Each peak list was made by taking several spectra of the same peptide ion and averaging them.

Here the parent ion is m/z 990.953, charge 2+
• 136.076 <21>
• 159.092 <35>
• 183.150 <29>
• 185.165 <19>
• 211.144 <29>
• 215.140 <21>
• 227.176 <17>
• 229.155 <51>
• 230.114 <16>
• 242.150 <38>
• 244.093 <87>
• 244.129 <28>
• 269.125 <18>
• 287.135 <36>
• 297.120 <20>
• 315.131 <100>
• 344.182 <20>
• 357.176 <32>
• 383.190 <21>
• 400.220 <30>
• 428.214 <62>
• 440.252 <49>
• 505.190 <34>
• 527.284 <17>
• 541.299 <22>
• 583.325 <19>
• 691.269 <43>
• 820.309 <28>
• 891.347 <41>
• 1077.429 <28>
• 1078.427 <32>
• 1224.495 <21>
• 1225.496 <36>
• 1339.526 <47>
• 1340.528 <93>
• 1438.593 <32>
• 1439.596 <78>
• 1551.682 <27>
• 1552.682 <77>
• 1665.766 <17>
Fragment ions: [(244.093, "b3 +ADG"), (315.131, "b4 +A"), (428.214, "b5 +I"), (541.299, "b6 +L"), (297.120, "b4-H2O"), (287.135, "a4"), (400.220, "a5"), (242.150, "internal-GAI"), (357.176, "internal-DGAI"), (159.092, "imm. W")]
Candidates, best first:
1) ADGAILVDFWAEWCGPCK, weak, 60%

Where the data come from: Derived from Escherichia coli. Precursor fragmentation: HCD.